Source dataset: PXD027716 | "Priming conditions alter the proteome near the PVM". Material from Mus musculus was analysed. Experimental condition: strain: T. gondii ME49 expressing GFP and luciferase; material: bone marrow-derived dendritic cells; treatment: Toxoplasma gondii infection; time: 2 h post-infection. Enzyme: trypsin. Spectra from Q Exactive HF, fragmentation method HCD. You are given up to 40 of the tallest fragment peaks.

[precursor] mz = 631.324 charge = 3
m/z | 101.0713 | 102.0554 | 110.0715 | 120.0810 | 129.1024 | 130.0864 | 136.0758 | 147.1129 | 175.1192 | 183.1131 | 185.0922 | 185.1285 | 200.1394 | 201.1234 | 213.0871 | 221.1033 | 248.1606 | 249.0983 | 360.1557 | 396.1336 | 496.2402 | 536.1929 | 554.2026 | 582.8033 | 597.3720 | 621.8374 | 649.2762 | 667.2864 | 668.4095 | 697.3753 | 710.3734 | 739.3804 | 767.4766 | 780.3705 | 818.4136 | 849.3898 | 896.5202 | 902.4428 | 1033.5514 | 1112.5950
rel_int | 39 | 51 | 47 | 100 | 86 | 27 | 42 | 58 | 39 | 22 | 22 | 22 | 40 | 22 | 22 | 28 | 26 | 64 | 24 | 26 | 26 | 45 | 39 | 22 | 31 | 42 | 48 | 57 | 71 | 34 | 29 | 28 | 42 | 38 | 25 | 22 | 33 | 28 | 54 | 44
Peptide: [-17.0265]-QHM[+15.9949]GTLLSEEVAHVLTK 0.99
Formula: C82H134N22O27S
Calculated monoisotopic mass: 1890.9509 Da
Share of listed intensity explained: 62%
Backbone bonds with an ion: 11 of 16
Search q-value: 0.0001
Protein: Interferon-induced very large GTPase 1 (Gvin1, Q80SU7)
Protein's organism: Mus musculus
Order taken from the database: Q1-H2, G4-T5, S8-E9, H13-L15
Ions assigned: 101.0713 is Q immonium, 102.0554 is E immonium, 110.0715 is H immonium, 129.1024 is y1-H2O, 130.0864 is y1-NH3, 147.1129 is y1, 183.1131 is internal LS-H2O, 201.1234 is internal LS, 221.1033 is a2, 248.1606 is y2, 249.0983 is b2, 396.1336 is b3, 536.1929 is b5-H2O, 554.2026 is b5, 597.3720 is y5, 649.2762 is b6-H2O, 667.2864 is b6, 668.4095 is y6, 767.4766 is y7, 780.3705 is b7, 849.3898 is b8-H2O, 896.5202 is y8, 1112.5950 is y10